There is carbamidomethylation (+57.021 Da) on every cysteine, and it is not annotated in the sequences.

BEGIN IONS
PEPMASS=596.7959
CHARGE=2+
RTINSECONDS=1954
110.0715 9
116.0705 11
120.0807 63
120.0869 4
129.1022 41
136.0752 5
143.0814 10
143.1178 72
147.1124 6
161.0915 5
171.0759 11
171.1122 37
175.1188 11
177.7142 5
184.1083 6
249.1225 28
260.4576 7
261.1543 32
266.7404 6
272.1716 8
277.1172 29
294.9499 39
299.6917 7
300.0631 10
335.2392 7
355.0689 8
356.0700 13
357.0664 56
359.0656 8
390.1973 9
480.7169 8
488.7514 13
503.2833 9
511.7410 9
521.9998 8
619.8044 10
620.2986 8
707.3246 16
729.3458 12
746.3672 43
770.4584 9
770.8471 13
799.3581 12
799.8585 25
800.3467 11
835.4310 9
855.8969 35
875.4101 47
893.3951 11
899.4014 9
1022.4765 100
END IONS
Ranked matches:
1. AVFEQDLENK, 99%
Elemental formula: C52H81N13O19; Calculated monoisotopic mass: 1191.5772 Da; Measured neutral mass: 1191.577 Da
Peak annotations: {"120.0807": "immonium F", "129.1022": "y1-H2O", "143.1178": "a2", "147.1124": "y1", "171.1122": "b2", "249.1225": "internal FE-CO", "261.1543": "y2", "277.1172": "internal FE", "390.1973": "y3", "503.2833": "y4", "511.7410": "y8^2+", "729.3458": "y6-NH3", "746.3672": "y6", "875.4101": "y7", "1022.4765": "y8"}

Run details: The sample material stems from Homo sapiens. Fragmented using HCD.